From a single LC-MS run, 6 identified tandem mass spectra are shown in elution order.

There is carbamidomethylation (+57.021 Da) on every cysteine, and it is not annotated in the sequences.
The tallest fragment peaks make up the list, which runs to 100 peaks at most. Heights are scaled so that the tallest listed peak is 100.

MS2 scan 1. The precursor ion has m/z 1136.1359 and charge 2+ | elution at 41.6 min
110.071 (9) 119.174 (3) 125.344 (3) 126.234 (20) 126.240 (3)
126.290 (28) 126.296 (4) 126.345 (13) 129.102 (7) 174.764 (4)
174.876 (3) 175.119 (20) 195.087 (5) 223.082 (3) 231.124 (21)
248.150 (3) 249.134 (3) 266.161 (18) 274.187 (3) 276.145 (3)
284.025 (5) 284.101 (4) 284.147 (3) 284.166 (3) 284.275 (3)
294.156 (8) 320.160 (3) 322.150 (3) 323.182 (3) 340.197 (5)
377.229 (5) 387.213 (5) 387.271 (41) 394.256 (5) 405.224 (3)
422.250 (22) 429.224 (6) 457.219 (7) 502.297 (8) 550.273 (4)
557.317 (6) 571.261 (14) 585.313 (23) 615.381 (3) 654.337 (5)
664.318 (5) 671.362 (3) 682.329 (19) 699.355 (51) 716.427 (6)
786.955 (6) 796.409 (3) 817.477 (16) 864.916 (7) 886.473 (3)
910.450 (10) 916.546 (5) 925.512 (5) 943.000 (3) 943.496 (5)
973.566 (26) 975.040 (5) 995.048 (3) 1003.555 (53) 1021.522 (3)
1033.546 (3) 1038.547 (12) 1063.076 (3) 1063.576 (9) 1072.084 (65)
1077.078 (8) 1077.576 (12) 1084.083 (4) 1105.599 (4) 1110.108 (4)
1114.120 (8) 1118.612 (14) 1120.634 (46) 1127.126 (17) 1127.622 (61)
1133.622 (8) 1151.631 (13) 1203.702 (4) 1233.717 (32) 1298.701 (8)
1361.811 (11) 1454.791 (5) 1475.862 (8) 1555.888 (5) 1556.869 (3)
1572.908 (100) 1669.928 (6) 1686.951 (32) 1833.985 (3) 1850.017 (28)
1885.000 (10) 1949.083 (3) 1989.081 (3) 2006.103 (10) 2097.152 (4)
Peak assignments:
mz,ion
175.12,y1
274.19,y2
387.27,y3
502.30,y4
615.38,y5
716.43,y6
817.48,y7
916.55,y8
973.57,y9
1120.63,y10
1233.72,y11
1361.81,y12
1475.86,y13
1572.91,y14
786.96,y14^2+
1686.95,y15
1850.02,y16
925.51,y16^2+
1949.08,y17
975.04,y17^2+
2006.10,y18
1003.56,y18^2+
1072.08,y19^2+
266.16,b2
323.18,b3
422.25,b4
585.31,b5
699.36,b6
796.41,b7
910.45,b8
1038.55,b9
1151.63,b10
1298.70,b11
1454.79,b13
1885.00,b17
943.00,b17^2+
2097.15,b19
1555.89,y14-NH3
1669.93,y15-NH3
1989.08,y18-NH3
995.05,y18-NH3^2+
1063.08,y19-H2O^2+
1063.58,y19-NH3^2+
248.15,b2-H2O
249.13,b2-NH3
405.22,b4-NH3
682.33,b6-NH3
1021.52,b9-NH3
1133.62,b10-H2O
394.26,a4
557.32,a5
671.36,a6
1127.13,precursor-H2O^2+
1127.62,precursor-NH3^2+
195.09,int(HG)
294.16,int(HGV)
320.16,int(GVY)
340.20,int(PNK)
457.22,int(HGVY)
110.07,imm H
943.50,b17^2+ 13C
Best hit: KHGVYNPNKIFGVTTLDIVR
How sure: 0.99
Error: +1.6 ppm; Explained intensity: 78%; Source protein: Malate dehydrogenase, mitochondrial (MDH2, P40926); Taxon: Homo sapiens; Neutral mass: 2270.257 Da

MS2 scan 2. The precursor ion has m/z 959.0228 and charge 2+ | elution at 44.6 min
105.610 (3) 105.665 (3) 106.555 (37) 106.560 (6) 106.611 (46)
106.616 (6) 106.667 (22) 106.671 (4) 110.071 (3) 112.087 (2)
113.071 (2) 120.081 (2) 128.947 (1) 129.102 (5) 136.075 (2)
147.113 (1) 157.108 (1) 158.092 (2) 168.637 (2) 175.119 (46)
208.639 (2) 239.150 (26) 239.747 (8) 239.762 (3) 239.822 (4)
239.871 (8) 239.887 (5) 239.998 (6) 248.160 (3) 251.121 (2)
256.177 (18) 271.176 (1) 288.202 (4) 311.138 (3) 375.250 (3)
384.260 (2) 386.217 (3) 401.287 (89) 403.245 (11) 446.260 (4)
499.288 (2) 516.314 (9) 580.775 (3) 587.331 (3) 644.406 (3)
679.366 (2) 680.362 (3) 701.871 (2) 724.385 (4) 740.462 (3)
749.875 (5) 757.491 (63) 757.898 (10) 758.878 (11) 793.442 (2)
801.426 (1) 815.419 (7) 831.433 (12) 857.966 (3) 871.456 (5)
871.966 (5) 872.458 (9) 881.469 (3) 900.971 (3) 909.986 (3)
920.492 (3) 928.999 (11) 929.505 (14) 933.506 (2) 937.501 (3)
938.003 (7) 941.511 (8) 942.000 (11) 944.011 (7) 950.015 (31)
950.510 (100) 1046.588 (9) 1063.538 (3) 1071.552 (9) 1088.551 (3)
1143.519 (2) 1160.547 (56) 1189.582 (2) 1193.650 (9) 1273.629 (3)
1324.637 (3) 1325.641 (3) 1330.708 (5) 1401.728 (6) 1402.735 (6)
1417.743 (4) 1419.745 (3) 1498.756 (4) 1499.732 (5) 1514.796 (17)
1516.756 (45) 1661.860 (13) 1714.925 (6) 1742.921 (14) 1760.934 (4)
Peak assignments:
mz,ion
175.12,y1
288.20,y2
401.29,y3
516.31,y4
644.41,y5
757.49,y6
1046.59,y9
1193.65,y10
1330.71,y11
1417.74,y12
1514.80,y13
757.90,y13^2+
1661.86,y14
831.43,y14^2+
256.18,b2
403.25,b3
587.33,b5
724.39,b6
871.46,b7
1160.55,b10
580.78,b10^2+
1273.63,b11
1401.73,b12
1516.76,b13
758.88,b13^2+
815.42,b14^2+
1742.92,b15
871.97,b15^2+
157.11,y1-H2O
158.09,y1-NH3
271.18,y2-NH3
384.26,y3-NH3
499.29,y4-NH3
740.46,y6-NH3
900.97,y15-NH3^2+
239.15,b2-NH3
386.22,b3-NH3
1143.52,b10-NH3
1498.76,b13-H2O
1499.73,b13-NH3
749.88,b13-H2O^2+
375.25,a3
1714.93,a15
950.02,precursor-H2O^2+
950.51,precursor-NH3^2+
110.07,imm H
112.09,imm R-NH3
120.08,imm F
1402.74,b12 13C
Best hit: VRFPSHFSSDLKDLLR
How sure: 0.99
Error: +2.2 ppm; Explained intensity: 69%; Neutral mass: 1916.031 Da

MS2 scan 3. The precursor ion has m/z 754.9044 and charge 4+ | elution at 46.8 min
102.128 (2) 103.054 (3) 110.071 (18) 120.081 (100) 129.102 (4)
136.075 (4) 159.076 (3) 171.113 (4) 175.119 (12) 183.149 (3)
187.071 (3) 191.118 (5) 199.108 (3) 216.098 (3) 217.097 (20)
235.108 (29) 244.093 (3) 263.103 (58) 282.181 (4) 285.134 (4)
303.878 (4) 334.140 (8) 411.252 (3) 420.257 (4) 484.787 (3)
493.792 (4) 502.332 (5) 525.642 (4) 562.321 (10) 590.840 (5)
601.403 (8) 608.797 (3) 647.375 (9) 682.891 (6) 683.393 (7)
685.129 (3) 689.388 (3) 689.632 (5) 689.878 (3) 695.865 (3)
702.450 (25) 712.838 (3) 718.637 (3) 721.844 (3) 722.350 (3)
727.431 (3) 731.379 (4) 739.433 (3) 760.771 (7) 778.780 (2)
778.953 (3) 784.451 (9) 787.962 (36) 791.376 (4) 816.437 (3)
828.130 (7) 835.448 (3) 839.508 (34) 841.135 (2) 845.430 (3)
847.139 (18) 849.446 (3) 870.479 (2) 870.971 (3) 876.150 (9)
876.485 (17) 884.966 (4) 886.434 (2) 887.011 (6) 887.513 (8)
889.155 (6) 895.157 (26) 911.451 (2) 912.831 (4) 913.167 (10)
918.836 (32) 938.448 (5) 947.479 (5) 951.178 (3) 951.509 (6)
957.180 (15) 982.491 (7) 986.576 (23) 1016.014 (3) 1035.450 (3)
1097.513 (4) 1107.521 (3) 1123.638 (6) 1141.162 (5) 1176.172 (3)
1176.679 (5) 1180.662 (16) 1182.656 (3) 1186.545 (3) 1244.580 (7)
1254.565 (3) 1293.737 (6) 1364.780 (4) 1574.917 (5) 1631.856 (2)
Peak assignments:
mz,ion
175.12,y1
502.33,y4
601.40,y5
702.45,y6
839.51,y7
420.26,y7^2+
986.58,y8
493.79,y8^2+
1123.64,y9
562.32,y9^2+
1180.66,y10
1293.74,y11
647.38,y11^2+
1364.78,y12
682.89,y12^2+
739.43,y13^2+
1574.92,y14
787.96,y14^2+
525.64,y14^3+
887.01,y16^2+
689.39,y18^3+
760.77,y20^3+
1176.17,y21^2+
784.45,y21^3+
828.13,y22^3+
847.14,y23^3+
876.15,y24^3+
895.16,y25^3+
918.84,y26^3+
957.18,y27^3+
263.10,b2
334.14,b3
1107.52,b11
1244.58,b12
721.84,b14^2+
947.48,b19^2+
1016.01,b20^2+
411.25,y7-H2O^2+
484.79,y8-H2O^2+
778.95,y14-H2O^2+
712.84,b14-H2O^2+
235.11,a2
159.08,int(DA-CO)
171.11,int(LG)
187.07,int(DA)
199.11,int(PT)
216.10,int(AGS)
244.09,int(DAG)
282.18,int(PLA)
285.13,int(HF)
110.07,imm H
120.08,imm F
683.39,y12^2+ 13C
722.35,b14^2+ 13C
876.49,y24^3+ 13C
887.51,y16^2+ 13C
1176.68,y21^2+ 13C
Best hit: FDAGSGMATIRHPTPLALGHFHTVTLLR
How sure: 0.99
Error: +0.7 ppm; Explained intensity: 79%; Source protein: Basement membrane-specific heparan sulfate proteoglycan core protein (HSPG2, P98160); Taxon: Homo sapiens; Neutral mass: 3015.588 Da

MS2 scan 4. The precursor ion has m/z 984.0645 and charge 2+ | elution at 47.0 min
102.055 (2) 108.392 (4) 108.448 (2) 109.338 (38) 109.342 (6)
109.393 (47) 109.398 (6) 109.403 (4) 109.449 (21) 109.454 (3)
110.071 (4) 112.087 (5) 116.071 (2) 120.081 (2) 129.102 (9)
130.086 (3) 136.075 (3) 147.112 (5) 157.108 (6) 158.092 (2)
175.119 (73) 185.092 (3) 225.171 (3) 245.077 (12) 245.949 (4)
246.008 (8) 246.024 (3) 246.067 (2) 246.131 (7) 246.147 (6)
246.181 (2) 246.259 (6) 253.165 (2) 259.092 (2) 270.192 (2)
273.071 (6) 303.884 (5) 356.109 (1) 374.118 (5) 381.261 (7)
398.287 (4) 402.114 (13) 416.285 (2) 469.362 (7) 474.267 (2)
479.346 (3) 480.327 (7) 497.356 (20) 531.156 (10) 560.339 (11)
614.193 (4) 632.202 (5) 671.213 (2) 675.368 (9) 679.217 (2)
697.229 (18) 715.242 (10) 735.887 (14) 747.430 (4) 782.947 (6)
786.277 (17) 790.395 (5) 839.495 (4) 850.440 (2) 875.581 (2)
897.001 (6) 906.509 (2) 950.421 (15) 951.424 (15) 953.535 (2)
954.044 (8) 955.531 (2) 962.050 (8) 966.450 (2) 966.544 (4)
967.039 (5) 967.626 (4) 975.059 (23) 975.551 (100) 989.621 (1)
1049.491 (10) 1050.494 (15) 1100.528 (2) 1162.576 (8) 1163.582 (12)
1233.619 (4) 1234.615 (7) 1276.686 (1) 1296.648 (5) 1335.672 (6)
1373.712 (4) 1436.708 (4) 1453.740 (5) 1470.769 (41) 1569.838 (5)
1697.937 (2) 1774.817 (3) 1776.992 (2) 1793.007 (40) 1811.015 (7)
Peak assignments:
mz,ion
175.12,y1
474.27,y4
850.44,y7
1373.71,y12
1470.77,y13
735.89,y13^2+
1569.84,y14
1697.94,y15
1811.02,y16
270.19,b2
398.29,b3
497.36,b4
875.58,b8
989.62,b9
747.43,b13^2+
782.95,b14^2+
839.50,b15^2+
1793.01,b16
897.00,b16^2+
157.11,y1-H2O
158.09,y1-NH3
1453.74,y13-NH3
253.17,b2-NH3
381.26,b3-NH3
479.35,b4-H2O
480.33,b4-NH3
469.36,a4
975.06,precursor-H2O^2+
975.55,precursor-NH3^2+
112.09,imm R-NH3
120.08,imm F
Best hit: RLKVPPAINQFTQALDR
How sure: 0.98
Error: +1.6 ppm; Explained intensity: 46%; Source protein: Large ribosomal subunit protein eL8 (RPL7A, P62424); Taxon: Homo sapiens; Neutral mass: 1966.114 Da

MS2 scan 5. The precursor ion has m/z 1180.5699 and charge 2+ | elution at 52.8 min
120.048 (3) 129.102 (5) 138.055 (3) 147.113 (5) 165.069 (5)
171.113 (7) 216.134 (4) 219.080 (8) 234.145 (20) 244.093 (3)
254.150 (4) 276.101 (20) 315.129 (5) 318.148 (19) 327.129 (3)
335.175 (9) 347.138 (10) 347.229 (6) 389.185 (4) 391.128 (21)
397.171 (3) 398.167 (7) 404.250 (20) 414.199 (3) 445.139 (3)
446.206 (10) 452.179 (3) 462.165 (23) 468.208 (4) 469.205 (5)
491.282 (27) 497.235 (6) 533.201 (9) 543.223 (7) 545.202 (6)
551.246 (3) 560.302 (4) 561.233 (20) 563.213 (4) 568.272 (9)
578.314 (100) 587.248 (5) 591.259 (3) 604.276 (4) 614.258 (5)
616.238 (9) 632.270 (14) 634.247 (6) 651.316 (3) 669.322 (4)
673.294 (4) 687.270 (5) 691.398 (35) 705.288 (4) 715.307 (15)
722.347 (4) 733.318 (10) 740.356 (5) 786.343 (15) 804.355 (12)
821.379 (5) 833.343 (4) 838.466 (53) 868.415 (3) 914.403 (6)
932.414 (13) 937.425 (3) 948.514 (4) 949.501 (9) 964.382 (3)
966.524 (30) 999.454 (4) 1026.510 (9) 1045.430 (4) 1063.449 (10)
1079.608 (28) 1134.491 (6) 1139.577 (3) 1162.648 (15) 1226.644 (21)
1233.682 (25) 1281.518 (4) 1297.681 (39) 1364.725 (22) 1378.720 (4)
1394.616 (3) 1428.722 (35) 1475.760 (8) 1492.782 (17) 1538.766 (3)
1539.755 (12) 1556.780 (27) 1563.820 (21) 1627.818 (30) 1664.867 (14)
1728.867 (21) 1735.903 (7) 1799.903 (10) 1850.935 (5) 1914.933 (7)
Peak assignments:
mz,ion
147.11,y1
234.15,y2
347.23,y3
404.25,y4
491.28,y5
578.31,y6
691.40,y7
838.47,y8
966.52,y9
1079.61,y10
1226.64,y11
1297.68,y12
1428.72,y13
1556.78,y14
1627.82,y15
1728.87,y16
1799.90,y17
1914.93,y18
171.11,b2
318.15,b3
446.21,b4
561.23,b5
632.27,b6
733.32,b7
804.36,b8
932.41,b9
1063.45,b10
1134.49,b11
1281.52,b12
1394.62,b13
129.10,y1-H2O
216.13,y2-H2O
560.30,y6-H2O
948.51,y9-H2O
949.50,y9-NH3
1162.65,y11-CH4SO
1233.68,y12-CH4SO
1364.73,y13-CH4SO
1492.78,y14-CH4SO
1538.77,y14-H2O
1539.76,y14-NH3
1563.82,y15-CH4SO
1664.87,y16-CH4SO
1735.90,y17-CH4SO
1850.94,y18-CH4SO
254.15,b3-CH4SO
497.24,b5-CH4SO
543.22,b5-H2O
568.27,b6-CH4SO
614.26,b6-H2O
669.32,b7-CH4SO
715.31,b7-H2O
740.36,b8-CH4SO
786.34,b8-H2O
868.42,b9-CH4SO
914.40,b9-H2O
999.45,b10-CH4SO
604.28,a6
219.08,int(AM(+15.99))
244.09,int(QD)
276.10,int(M(+15.99)Q)
315.13,int(QDA)
347.14,int(AM(+15.99)Q)
389.19,int(M(+15.99)LQ)
391.13,int(M(+15.99)QD)
462.17,int(AM(+15.99)QD)
Best hit: VAM(+15.99)QDATAQMAM(+15.99)LQFISSGLSK
How sure: 0.99
Error: +1.3 ppm; Explained intensity: 86%; Source protein: Aconitate hydratase, mitochondrial (ACO2, Q99798); Taxon: Homo sapiens; Neutral mass: 2359.125 Da

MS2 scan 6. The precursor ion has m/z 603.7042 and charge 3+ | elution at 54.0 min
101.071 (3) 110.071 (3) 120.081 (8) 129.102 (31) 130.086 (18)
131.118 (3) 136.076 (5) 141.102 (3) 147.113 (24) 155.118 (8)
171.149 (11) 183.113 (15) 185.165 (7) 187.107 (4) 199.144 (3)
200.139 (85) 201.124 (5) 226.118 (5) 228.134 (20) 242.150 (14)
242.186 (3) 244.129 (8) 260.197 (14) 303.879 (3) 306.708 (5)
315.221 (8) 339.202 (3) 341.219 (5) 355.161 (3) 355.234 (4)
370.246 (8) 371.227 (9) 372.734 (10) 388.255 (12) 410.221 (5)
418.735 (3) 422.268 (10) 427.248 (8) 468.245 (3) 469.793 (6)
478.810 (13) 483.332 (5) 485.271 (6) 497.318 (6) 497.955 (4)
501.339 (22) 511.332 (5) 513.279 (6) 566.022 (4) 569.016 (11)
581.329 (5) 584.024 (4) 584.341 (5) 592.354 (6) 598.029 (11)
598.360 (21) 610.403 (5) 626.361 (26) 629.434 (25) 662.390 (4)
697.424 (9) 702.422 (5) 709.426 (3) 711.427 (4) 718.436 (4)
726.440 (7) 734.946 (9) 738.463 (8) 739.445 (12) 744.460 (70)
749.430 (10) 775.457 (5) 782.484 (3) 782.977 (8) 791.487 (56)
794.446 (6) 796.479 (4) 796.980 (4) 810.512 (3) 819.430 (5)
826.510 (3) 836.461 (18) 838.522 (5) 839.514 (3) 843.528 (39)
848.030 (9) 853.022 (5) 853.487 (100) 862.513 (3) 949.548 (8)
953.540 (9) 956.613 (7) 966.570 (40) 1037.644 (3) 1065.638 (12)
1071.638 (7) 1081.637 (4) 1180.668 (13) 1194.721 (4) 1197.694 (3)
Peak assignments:
mz,ion
147.11,y1
260.20,y2
388.26,y3
501.34,y4
629.43,y5
315.22,y5^2+
744.46,y6
372.73,y6^2+
843.53,y7
422.27,y7^2+
956.61,y8
478.81,y8^2+
1071.64,y9
734.95,y12^2+
791.49,y13^2+
848.03,y14^2+
228.13,b2
341.22,b3
497.32,b4
610.40,b5
738.46,b6
853.49,b7
427.25,b7^2+
966.57,b8
1065.64,b9
1180.67,b10
711.43,b12^2+
775.46,b13^2+
129.10,y1-H2O
130.09,y1-NH3
242.19,y2-H2O
370.25,y3-H2O
371.23,y3-NH3
483.33,y4-H2O
306.71,y5-NH3^2+
826.51,y7-NH3
782.48,y13-H2O^2+
782.98,y13-NH3^2+
839.51,y14-NH3^2+
836.46,b7-NH3
418.74,b7-NH3^2+
949.55,b8-NH3
702.42,b12-H2O^2+
200.14,a2
1037.64,a9
598.03,precursor-NH3^3+
242.15,int(LQ)
244.13,int(DK)
355.23,int(LQL)
485.27,int(DKLQ)
511.33,int(LRLQ)
513.28,int(RLQD)
101.07,imm Q
598.36,precursor-NH3^3+ 13C
Best hit: NLLRLQDLVDKLQLK
How sure: 0.99
Error: +1.3 ppm; Explained intensity: 76%; Neutral mass: 1808.091 Da

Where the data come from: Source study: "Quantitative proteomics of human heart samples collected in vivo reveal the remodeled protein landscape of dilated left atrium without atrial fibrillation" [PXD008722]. Taxonomy: Homo sapiens. Proteolysis: trypsin. Tandem mass spectra were obtained on Q Exactive by means of HCD fragmentation.